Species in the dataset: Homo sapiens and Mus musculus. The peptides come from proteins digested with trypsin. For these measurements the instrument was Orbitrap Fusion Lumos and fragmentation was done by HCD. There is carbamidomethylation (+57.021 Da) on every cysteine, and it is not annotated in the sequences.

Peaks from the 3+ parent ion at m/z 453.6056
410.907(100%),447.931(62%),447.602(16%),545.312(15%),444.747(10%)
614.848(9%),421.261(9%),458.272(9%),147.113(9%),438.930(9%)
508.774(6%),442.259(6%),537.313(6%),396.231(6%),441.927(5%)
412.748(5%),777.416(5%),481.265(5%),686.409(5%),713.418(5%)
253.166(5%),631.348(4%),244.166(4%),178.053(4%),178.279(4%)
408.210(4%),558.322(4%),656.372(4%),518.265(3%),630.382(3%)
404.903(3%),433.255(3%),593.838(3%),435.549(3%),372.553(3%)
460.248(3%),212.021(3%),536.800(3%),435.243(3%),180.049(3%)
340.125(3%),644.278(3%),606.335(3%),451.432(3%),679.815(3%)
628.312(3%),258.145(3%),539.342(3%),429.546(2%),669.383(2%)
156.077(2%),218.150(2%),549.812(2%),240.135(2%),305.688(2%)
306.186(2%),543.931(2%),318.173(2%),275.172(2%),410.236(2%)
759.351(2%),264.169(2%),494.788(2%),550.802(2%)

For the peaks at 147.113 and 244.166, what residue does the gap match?
The interval measures 97.053 and matches proline (P), residue mass 97.053.

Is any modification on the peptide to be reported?
No, nothing to report.

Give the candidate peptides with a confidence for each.
IRTSPTFRRPK - 0.99

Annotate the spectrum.
447.931 -> precursor-17^3, 447.602 -> precursor-18^3, 545.312 -> y9^2, 614.848 -> y10-17^2, 458.272 -> b4, 147.113 -> y1, 537.313 -> b5-18, 686.409 -> y5-17, 253.166 -> b2-17, 244.166 -> y2, 558.322 -> b9^2, 656.372 -> b6, 536.800 -> y9-17^2, 539.342 -> y4-17, 549.812 -> b9-17^2, 494.788 -> y8^2
Probable co-eluting peptide: KM[Oxidation]ELLQK, 2+, precursor 453.26. Ions: 275.172 -> y2, 518.265 -> b4, 630.382 -> y5, 631.348 -> b5, 777.416 -> y6